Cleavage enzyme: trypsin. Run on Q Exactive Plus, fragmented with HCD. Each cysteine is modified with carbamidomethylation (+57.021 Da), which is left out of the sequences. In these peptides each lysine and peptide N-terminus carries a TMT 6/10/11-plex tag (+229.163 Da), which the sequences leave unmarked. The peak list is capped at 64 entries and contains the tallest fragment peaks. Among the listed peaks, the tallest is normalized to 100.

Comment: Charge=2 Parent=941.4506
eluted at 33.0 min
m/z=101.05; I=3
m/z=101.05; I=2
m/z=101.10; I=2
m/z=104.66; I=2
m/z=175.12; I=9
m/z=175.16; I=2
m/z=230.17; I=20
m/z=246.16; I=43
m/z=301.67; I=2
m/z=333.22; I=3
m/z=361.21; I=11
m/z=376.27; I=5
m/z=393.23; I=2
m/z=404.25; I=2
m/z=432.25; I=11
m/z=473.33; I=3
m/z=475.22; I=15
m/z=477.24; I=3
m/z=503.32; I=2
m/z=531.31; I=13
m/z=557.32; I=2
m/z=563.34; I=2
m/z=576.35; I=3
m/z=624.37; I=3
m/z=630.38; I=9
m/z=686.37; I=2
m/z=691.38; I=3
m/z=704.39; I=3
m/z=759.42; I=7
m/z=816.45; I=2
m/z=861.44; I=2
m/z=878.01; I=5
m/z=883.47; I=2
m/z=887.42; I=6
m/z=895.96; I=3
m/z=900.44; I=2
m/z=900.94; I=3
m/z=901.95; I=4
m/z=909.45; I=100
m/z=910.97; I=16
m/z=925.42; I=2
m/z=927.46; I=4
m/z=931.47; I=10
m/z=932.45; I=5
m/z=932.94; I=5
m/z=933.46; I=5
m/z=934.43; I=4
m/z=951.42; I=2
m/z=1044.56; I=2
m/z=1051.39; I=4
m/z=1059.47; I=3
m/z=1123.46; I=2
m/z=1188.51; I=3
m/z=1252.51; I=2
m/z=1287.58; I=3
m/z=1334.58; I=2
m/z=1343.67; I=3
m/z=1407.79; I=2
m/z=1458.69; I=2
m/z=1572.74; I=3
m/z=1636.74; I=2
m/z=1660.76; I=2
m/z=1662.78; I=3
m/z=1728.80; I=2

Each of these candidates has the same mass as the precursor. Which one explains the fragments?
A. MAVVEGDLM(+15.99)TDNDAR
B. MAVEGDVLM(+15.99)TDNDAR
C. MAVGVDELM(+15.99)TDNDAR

Answer: A

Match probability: 99%
Peaks accounted for:
y1	175.12
intact tag	230.17
y2	246.16
a1	333.22
b1	361.21
a2	404.25
b2	432.25
y4	475.22
a3	503.32
b3	531.31
b4	630.38
b5	759.42
b6	816.45
y8-CH4SO	887.42
precursor-CH4SO++	909.45
b7	931.47
y8	951.42
b8	1044.56
y10-CH4SO	1059.47
y10	1123.46
y11-CH4SO	1188.51
y11	1252.51
y12-CH4SO	1287.58
b11-CH4SO	1343.67
b13-CH4SO	1572.74
b13	1636.74